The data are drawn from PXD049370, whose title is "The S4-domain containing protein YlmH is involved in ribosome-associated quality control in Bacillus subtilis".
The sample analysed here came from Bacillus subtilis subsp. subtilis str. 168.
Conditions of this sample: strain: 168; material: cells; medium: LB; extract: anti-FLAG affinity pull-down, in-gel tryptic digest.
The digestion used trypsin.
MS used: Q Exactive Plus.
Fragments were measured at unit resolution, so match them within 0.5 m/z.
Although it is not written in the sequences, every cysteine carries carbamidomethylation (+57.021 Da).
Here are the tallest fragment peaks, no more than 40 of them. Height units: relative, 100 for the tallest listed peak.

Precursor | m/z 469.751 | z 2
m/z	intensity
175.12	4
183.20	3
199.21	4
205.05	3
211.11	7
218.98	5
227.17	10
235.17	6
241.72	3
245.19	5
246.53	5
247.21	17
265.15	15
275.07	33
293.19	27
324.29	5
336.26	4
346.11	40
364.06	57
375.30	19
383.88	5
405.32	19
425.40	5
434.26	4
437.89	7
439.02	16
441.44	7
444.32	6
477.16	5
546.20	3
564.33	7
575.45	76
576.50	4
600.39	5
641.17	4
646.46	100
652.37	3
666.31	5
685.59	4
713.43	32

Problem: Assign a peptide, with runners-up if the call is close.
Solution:
  (+42.01)-SYAISLSR [90%]

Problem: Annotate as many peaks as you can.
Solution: 175.12 is y1, 245.19 is y2-NH3, 265.15 is a2, 275.07 is b2-H2O, 293.19 is b2, 336.26 is a3, 346.11 is b3-H2O, 364.06 is b3, 375.30 is y3, 405.32 is y7++, 444.32 is y4-H2O, 564.33 is b5, 575.45 is y5, 576.50 is y5 iso1, 646.46 is y6